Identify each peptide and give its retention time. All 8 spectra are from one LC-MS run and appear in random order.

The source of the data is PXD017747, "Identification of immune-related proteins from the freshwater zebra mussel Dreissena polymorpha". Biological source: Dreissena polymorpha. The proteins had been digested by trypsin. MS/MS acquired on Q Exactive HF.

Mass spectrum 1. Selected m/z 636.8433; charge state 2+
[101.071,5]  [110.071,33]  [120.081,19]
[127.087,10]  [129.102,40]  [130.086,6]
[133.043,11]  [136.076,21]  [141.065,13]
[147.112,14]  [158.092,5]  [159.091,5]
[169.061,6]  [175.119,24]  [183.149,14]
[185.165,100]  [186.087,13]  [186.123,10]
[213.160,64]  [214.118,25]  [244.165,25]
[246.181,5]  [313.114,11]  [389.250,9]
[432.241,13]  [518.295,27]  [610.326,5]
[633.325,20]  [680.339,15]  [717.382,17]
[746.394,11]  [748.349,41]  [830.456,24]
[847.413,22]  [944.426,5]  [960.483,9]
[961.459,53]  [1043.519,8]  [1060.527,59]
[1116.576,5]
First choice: VIVNVDDELTR - 99%
Fragment ions: 175.119: y1; 389.250: y3; 518.295: y4; 633.325: y5; 748.349: y6; 847.413: y7; 961.459: y8; 1060.527: y9; 213.160: b2; 158.092: y1-NH3; 944.426: y8-NH3; 185.165: a2; 186.123: internal VN-CO; 214.118: internal VN
Recorded at 57.0 min

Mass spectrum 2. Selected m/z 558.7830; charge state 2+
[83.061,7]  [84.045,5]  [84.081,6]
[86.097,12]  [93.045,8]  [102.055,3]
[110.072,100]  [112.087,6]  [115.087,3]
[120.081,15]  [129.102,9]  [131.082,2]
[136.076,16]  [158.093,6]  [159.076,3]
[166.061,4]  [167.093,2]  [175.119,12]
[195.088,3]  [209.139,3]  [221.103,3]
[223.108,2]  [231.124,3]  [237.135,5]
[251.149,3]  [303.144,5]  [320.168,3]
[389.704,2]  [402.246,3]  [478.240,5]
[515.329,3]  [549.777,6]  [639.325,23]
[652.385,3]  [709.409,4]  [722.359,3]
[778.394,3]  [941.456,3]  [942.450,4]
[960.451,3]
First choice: ASYRPFYGR - 95%
Fragment ions: 175.119: y1; 639.325: y5; 320.168: y5^2+; 159.076: b2; 478.240: b4; 722.359: b6; 942.450: b8; 158.093: y1-NH3; 778.394: y6-NH3; 389.704: y6-NH3^2+; 941.456: y7-NH3; 131.082: a2; 549.777: precursor-H2O^2+; 112.087: R-NH3 immonium; 120.081: F immonium; 136.076: Y immonium
Recorded at 33.2 min

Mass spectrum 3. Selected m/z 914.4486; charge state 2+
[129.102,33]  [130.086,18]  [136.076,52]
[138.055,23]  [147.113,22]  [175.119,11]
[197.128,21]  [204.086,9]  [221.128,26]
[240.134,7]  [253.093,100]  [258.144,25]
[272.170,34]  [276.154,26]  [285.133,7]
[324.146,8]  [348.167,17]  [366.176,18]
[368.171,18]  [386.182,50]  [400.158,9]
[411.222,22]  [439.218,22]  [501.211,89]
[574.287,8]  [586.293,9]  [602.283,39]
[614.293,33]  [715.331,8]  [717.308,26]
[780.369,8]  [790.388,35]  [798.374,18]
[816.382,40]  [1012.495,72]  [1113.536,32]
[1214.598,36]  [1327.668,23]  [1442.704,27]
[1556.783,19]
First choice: TFHDITTPVVDYYEK - 99%
Fragment ions: 147.113: y1; 276.154: y2; 439.218: y3; 602.283: y4; 717.308: y5; 1113.536: y9; 1214.598: y10; 1327.668: y11; 1442.704: y12; 790.388: y13^2+; 386.182: b3; 501.211: b4; 614.293: b5; 715.331: b6; 816.382: b7; 1012.495: b9; 129.102: y1-H2O; 130.086: y1-NH3; 258.144: y2-H2O; 368.171: b3-H2O; 798.374: b7-H2O; 221.128: a2; 197.128: internal PV; 253.093: internal HD; 285.133: internal FH; 366.176: internal HDI; 400.158: internal FHD; 411.222: internal PVVD; 574.287: internal PVVDY; 136.076: Y immonium
Recorded at 62.0 min

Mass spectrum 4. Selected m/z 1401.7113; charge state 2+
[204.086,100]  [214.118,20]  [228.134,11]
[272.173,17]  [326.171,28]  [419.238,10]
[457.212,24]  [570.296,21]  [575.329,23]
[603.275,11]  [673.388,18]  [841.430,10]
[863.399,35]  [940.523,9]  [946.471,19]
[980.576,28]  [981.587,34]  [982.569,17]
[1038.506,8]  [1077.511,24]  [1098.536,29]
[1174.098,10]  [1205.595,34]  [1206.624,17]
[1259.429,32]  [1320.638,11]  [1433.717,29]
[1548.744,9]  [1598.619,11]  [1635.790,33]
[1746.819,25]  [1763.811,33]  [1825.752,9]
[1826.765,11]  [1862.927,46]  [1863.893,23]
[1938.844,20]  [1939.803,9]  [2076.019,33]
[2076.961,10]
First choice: VNLETGINVVQSDLDKMQNEGVFPR - 99%
Fragment ions: 272.173: y2; 419.238: y3; 575.329: y5; 946.471: y8; 1077.511: y9; 1205.595: y10; 1320.638: y11; 1433.717: y12; 1548.744: y13; 1635.790: y14; 1763.811: y15; 1862.927: y16; 2076.019: y18; 1038.506: y18^2+; 1174.098: y21^2+; 214.118: b2; 841.430: b8; 940.523: b9; 1746.819: y15-NH3; 228.134: internal NL
Recorded at 82.7 min

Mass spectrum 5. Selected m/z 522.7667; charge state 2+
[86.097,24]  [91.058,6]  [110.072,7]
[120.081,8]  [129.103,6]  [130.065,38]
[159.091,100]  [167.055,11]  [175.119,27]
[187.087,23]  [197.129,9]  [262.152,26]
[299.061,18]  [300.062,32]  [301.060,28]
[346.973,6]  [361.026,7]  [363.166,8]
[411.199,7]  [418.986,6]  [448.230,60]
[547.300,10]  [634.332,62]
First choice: [-17.0265]-QLWSVWSR - 99%
Fragment ions: 175.119: y1; 262.152: y2; 448.230: y3; 547.300: y4; 634.332: y5; 411.199: b3; 197.129: a2; 86.097: L/I immonium; 159.091: W immonium
Recorded at 89.1 min

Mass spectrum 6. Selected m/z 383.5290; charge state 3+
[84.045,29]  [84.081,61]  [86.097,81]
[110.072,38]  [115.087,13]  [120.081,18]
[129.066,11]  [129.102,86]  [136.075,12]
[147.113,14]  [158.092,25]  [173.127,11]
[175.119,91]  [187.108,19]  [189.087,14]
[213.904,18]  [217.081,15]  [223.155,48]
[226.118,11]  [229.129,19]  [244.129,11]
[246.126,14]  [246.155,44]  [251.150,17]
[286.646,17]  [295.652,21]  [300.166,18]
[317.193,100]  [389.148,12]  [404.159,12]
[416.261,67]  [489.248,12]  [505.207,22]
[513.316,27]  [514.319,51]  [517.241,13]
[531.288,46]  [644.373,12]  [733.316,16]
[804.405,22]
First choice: TDKC[+57.0215]IDVAAR - 99%
Fragment ions: 175.119: y1; 246.155: y2; 317.193: y3; 416.261: y4; 531.288: y5; 644.373: y6; 804.405: y7; 217.081: b2; 505.207: b4; 733.316: b6; 158.092: y1-NH3; 229.129: y2-NH3; 300.166: y3-NH3; 189.087: a2; 244.129: internal DK; 389.148: internal C[+57.0215]ID; 404.159: internal DKC[+57.0215]; 517.241: internal DKC[+57.0215]I; 84.081: K-NH3 immonium; 86.097: L/I immonium
Recorded at 22.3 min

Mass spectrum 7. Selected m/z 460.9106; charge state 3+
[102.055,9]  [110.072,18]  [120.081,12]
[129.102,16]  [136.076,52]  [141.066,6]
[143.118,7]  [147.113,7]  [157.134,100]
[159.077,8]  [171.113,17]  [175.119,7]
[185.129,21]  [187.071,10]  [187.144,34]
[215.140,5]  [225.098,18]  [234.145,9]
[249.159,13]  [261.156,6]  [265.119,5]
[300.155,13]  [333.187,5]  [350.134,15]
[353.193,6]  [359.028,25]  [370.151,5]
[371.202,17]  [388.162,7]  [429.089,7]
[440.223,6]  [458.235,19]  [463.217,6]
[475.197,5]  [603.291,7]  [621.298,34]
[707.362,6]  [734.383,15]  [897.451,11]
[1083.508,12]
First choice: AIIGEYIYSHSK - 99%
Fragment ions: 147.113: y1; 234.145: y2; 371.202: y3; 458.235: y4; 621.298: y5; 734.383: y6; 897.451: y7; 1083.508: y9; 185.129: b2; 129.102: y1-H2O; 353.193: y3-H2O; 440.223: y4-H2O; 603.291: y5-H2O; 157.134: a2; 143.118: internal IG-CO; 159.077: internal GE-CO; 171.113: internal IG; 187.071: internal GE; 225.098: internal SH; 300.155: internal IGE; 350.134: internal GEY; 370.151: internal YSH-H2O; 388.162: internal YSH; 463.217: internal IGEY; 475.197: internal YSHS; 102.055: E immonium; 110.072: H immonium; 136.076: Y immonium
Recorded at 49.9 min

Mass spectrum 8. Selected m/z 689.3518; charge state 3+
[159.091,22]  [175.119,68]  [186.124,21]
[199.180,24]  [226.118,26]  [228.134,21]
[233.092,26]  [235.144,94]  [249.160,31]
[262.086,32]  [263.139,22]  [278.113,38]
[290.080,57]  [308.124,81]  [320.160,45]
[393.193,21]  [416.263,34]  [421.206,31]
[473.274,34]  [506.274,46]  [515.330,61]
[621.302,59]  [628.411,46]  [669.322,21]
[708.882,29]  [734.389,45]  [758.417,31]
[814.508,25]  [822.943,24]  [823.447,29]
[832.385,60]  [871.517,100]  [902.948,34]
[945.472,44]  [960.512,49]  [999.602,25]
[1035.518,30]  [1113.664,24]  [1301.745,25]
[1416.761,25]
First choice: VYC[+57.0215]NLDSTNKGWIVIQR - 99%
Fragment ions: 175.119: y1; 416.263: y3; 515.330: y4; 628.411: y5; 871.517: y7; 999.602: y8; 1113.664: y9; 1301.745: y11; 1416.761: y12; 708.882: y12^2+; 263.139: b2; 235.144: a2; 159.091: W immonium
Looks chimeric with: GKPAQC[+57.0215]ENDGFQIDIMSR/3 at m/z 689.32, with 186.124: b2; 393.193: y3; 506.274: y4; 621.302: y5; 734.389: y6
Recorded at 58.9 min